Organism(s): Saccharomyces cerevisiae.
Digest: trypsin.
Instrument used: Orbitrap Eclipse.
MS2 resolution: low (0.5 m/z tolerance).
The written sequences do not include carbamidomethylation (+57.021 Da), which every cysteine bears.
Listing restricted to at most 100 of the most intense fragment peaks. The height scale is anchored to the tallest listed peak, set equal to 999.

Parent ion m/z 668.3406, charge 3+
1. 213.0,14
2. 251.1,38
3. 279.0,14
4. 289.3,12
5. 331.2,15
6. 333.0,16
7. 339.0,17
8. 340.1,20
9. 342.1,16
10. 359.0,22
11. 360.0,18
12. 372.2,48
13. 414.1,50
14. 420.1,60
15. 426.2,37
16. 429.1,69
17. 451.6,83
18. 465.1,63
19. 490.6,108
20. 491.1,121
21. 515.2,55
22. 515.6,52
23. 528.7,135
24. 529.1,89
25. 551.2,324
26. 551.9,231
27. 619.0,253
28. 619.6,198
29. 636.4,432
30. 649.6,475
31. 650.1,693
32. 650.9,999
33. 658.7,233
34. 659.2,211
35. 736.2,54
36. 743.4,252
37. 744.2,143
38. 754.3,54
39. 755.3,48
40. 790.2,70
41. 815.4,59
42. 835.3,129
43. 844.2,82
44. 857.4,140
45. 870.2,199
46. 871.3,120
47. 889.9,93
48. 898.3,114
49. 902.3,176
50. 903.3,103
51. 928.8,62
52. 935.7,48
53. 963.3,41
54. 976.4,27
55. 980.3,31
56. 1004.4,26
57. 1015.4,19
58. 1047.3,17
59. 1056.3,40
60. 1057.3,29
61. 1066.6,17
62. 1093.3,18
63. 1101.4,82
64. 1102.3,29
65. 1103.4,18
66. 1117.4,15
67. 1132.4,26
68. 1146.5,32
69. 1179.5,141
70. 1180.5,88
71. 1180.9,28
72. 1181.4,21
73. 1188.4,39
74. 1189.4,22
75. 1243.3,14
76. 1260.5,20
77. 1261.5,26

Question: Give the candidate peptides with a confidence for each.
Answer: KIEENSNSPFNPLLSGEK 0.99

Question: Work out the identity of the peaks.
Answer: 372.2 is y7++ | 420.1 is y4 | 429.1 is y8++ | 451.6 is b8++ | 515.2 is y5-H2O | 551.2 is y10++ | 743.4 is y7 | 744.2 is y7 isotope | 815.4 is b7 | 857.4 is y8 | 902.3 is b8 | 903.3 is b8 isotope | 1004.4 is y9 | 1101.4 is y10 | 1102.3 is y10 isotope | 1146.5 is b10 | 1188.4 is y11 | 1189.4 is y11 isotope | 1260.5 is b11